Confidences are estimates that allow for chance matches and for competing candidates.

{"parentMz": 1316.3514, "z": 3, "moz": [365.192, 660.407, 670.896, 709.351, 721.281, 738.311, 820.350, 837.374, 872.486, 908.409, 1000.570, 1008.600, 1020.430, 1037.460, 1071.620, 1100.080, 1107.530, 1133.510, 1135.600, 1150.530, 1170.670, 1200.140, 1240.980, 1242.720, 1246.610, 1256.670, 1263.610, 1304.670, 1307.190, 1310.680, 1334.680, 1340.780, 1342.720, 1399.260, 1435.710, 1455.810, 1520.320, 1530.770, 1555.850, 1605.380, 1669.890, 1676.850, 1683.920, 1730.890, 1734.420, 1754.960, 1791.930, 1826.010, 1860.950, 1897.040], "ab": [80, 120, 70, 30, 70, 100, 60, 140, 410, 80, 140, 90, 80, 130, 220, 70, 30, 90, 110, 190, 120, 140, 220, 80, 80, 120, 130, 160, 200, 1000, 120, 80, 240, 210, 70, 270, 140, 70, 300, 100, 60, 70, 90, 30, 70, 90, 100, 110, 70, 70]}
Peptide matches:
* QVHDEEVAELLATLQ[+0.9840]ASSQAAAEVDVAVAKPDLTSALR, 0.65
* QVHDEEVAELLATLQASSQ[+0.9840]AAAEVDVAVAKPDLTSALR, 0.25
The site of the modification is ambiguous.
Species: Mus musculus; Observed mass: 3946.032 Da
Assignments for the leading candidate: 365.192 b3 | 660.407 y6 | 670.896 y13^2 | 709.351 b13-18^2 | 721.281 b6-17 | 738.311 b6 | 820.350 b7-17 | 837.374 b7 | 872.486 y8 | 908.409 b8 | 1000.570 y9 | 1020.430 b9-17 | 1037.460 b9 | 1071.620 y10 | 1100.080 y22^2 | 1133.510 b10-17 | 1135.600 y23^2 | 1150.530 b10 | 1170.670 y11 | 1200.140 y24^2 | 1246.610 b24^2 | 1256.670 y25^2 | 1263.610 b11 | 1307.190 y26^2 | 1310.680 prec-17^3 | 1334.680 b12 | 1340.780 y13 | 1342.720 y27^2 | 1399.260 y28^2 | 1435.710 b13 | 1455.810 y14 | 1520.320 y30^2 | 1530.770 b14-18 | 1555.850 y31^2 | 1605.380 y32^2 | 1669.890 y33^2 | 1683.920 y16 | 1730.890 b16-18 | 1734.420 y34^2 | 1754.960 y17 | 1791.930 y35^2 | 1826.010 y18 | 1897.040 y19

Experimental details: The analysed material came from Mus musculus. Sample conditions: material: brain. Digestion: trypsin. Measurements were performed with Q Exactive as the instrument.